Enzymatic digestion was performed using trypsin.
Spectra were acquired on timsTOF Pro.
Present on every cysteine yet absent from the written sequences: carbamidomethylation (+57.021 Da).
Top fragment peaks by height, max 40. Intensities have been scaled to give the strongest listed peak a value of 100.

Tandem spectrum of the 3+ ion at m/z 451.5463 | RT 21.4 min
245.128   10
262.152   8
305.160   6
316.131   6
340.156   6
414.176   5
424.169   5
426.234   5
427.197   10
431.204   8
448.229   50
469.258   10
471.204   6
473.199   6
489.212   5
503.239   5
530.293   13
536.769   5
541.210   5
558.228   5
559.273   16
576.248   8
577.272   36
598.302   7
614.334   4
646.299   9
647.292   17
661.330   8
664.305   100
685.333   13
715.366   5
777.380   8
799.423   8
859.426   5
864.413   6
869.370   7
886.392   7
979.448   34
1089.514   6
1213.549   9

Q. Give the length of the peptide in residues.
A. 11 residues long.

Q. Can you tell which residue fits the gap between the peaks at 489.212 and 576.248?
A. Measured gap 87.036 versus residue mass 87.032: a match to serine (S).

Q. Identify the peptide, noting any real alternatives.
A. MNKDSISEWSR
Certainty: very high

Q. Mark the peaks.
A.
245.13  y2-NH3
262.15  y2
316.13  int. EW
431.20  y3-NH3
448.23  y3
471.20  b4-H2O
489.21  b4
558.23  b5-H2O
576.25  b5
577.27  y4
646.30  y5-H2O
664.31  y5
777.38  y6
864.41  y7
979.45  y8